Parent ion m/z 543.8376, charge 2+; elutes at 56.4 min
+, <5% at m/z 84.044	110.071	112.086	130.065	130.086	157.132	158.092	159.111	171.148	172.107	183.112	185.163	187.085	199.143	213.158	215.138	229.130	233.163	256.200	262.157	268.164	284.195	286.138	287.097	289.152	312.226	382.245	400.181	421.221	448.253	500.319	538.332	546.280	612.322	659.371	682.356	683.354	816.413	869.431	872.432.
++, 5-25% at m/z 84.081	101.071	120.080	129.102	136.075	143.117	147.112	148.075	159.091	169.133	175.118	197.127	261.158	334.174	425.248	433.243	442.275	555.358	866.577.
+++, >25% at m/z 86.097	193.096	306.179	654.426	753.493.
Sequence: (+57.02)-YIVVLPVAR
Assignment confidence: 85%
Chemical formula: C52H87N13O12; Explained intensity: 76%; Source protein: Uncharacterized protein (PTTT1_LOCUS5717, A0A8J9SW73); Protein positions: 51-59; Observed mass: 1085.661 Da; Order not fixed by the main ion series: P6-A8
Identified fragments: 175.118 [y1] | 442.275 [y4] | 555.358 [y5] | 654.426 [y6] | 753.493 [y7] | 866.577 [y8] | 334.174 [b2] | 433.243 [b3] | 158.092 [y1-17] | 229.130 [y2-17] | 425.248 [y4-17] | 538.332 [y5-17] | 193.096 [a1] | 306.179 [a2] | 169.133 [int(PV-28)] | 171.148 [int(VV-28)] | 185.163 [int(IV-28)] | 197.127 [int(PV)] | 199.143 [int(VV)] | 213.158 [int(IV)] | 268.164 [int(PVA)] | 312.226 [int(IVV)] | 86.097 [imm L/I] | 112.086 [imm R-17] | 136.075 [imm Y]

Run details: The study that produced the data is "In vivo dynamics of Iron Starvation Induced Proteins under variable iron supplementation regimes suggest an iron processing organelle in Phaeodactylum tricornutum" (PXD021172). Sample organism: Phaeodactylum tricornutum. Experimental condition: material: cells. Digestion was done with trypsin. These spectra were measured on Q Exactive Plus.